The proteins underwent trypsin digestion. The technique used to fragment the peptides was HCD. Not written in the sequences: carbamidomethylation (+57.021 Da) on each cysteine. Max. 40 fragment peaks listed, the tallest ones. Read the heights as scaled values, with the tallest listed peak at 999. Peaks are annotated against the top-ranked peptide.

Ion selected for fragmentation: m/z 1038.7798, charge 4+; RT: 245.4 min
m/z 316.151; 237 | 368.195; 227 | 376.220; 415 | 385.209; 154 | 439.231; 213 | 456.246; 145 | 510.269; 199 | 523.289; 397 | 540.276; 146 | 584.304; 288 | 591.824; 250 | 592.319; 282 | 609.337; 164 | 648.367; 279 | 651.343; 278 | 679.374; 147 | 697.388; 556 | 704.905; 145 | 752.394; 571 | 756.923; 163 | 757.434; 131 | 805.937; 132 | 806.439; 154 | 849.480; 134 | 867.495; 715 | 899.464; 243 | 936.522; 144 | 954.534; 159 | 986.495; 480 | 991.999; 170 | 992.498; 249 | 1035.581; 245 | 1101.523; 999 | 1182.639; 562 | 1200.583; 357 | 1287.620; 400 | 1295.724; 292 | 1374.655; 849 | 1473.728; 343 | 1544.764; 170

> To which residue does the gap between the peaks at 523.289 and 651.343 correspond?
Gap of 128.054 observed, consistent with residue mass 128.059 for glutamine (Q).

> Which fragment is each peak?
mz,ion
316.151,int SVE
368.195,int PVGN
376.220,y3
385.209,b4
439.231,int PVGNA
456.246,b5
510.269,int PVGNAA
523.289,y4
584.304,b6
651.343,y5
679.374,b7-H2O
697.388,b7
752.394,y6
849.480,b9-H2O
867.495,b9
899.464,y7
936.522,b10-H2O
954.534,b10
986.495,y8
991.999,y19++
992.498,y19++ 13C
1035.581,b11-H2O
1101.523,y9
1182.639,b12
1200.583,y10
1287.620,y11
1295.724,b13
1374.655,y12
1473.728,y13
1544.764,y14

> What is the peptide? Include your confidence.
TPSVAQIGISVELLDSMAQQTPVGNAAVSSVDSFTQFTQK
Chance of being right: 0.99

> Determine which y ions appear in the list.
y3, y4, y5, y6, y7, y8, y9, y10, y11, y12, y13, y14 and y19.

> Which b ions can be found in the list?
b4, b5, b6, b7, b9, b10, b12 and b13.

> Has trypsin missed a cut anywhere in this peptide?
Missed cleavages: none.